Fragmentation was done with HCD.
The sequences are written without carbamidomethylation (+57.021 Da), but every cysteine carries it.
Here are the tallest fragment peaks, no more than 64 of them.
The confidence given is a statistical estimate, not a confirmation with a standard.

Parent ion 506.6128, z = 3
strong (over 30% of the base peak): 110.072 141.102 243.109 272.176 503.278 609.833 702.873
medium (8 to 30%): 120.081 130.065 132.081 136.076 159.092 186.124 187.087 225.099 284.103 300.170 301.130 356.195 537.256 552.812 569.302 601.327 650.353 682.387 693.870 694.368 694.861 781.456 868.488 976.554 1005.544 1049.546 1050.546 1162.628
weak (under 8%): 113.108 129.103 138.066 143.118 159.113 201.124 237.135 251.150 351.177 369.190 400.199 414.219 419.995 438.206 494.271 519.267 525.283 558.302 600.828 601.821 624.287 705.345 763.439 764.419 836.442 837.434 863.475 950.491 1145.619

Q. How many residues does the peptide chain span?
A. 13 residues.

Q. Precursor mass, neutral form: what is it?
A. Multiplying (m/z − 1.00728) by 3 gives a neutral mass of 1516.817 Da.

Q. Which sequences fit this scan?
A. IWNVHSVLNVLHS
Probability: 99%

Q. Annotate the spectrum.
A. 110.072: imm(H) | 159.092: imm(W) | 225.099: y2-H2O | 237.135: VH internal | 243.109: y2 | 251.150: LH internal | 272.176: a2 | 300.170: b2 | 301.130: WN internal | 351.177: NVH internal | 356.195: y3 | 369.190: b6++ | 400.199: WNV internal | 438.206: NVHS internal | 494.271: y9-H2O++ | 503.278: y9++ | 537.256: WNVH internal | 552.812: y10++ | 569.302: y5 | 600.828: y11-H2O++ | 601.327: y11-H2O++ M+1 | 609.833: y11++ | 682.387: y6 | 693.870: y12-H2O++ | 694.368: y12-H2O++ M+1 | 702.873: y12++ | 763.439: y7-H2O | 781.456: y7 | 836.442: b7 | 868.488: y8 | 1005.544: y9 | 1145.619: b10-NH3 | 1162.628: b10

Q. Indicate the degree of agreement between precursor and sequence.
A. Theoretical m/z = 506.6123, thus error = +1.0 ppm.